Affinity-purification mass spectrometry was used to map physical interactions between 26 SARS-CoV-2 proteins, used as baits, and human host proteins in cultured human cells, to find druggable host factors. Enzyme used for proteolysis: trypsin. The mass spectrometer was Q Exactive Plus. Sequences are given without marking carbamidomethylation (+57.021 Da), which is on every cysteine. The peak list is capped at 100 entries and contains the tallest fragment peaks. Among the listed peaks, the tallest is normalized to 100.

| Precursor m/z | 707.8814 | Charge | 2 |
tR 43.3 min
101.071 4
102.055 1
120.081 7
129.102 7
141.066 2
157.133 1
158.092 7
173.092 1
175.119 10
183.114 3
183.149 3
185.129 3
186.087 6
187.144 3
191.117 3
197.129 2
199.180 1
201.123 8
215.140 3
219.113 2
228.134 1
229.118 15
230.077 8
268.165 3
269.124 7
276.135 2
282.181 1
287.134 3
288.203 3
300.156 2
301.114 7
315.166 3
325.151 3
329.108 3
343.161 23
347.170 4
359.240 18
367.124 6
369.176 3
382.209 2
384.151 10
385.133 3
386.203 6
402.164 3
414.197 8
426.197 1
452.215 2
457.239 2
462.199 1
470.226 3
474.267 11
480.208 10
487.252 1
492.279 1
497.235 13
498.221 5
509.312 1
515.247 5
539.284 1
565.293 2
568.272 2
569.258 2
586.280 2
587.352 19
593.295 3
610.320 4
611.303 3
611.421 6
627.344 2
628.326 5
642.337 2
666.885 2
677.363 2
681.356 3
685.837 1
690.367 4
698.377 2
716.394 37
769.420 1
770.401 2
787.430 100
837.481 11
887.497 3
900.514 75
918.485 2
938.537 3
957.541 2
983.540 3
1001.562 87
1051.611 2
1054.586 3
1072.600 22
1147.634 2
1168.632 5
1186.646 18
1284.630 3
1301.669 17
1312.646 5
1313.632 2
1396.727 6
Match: IDNATLAELDALR (confidence 99%)
Formula: C60H103N17O22; Calculated mass: 1413.7464 Da; Bonds covered: 12 of 12; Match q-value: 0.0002
Fragment annotation:
- y7, 787.430
- y9, 1001.562
- y8, 900.514
- y6, 716.394
- b3, 343.161
- y10, 1072.600
- y5, 587.352
- y3, 359.240
- y11, 1186.646
- y12, 1301.669
- b2, 229.118
- b5-18, 497.235
- y4, 474.267
- y1, 175.119
- b4, 414.197
- int DN, 230.077
- a2, 201.123
- int NAT-18, 269.124
- int DNA, 301.114
- y1-17, 158.092
- int NA, 186.087
- a4, 386.203
- b5-17, 498.221
- b5, 515.247
- b6, 628.326
- y11-18, 1168.632
- b6-18, 610.320
- int NAT, 287.134
- y2, 288.203
- y10-18, 1054.586
- int TL-28, 187.144
- int DNAT, 402.164
- int LA, 185.129
- b3-18, 325.151
- b7-18, 681.356
- int TL, 215.140
- a3, 315.166
- b6-17, 611.303
- y12-18^2, 642.337
- int TL-18, 197.129
- y6-18, 698.377
- y7-17, 770.401
- y4-17, 457.239
- int LDA, 300.156
- int LA-28, 157.133
- y7-18, 769.420
- int AT, 173.092
- imm(E), 102.055
- y9-18^2, 492.279
- a5, 487.252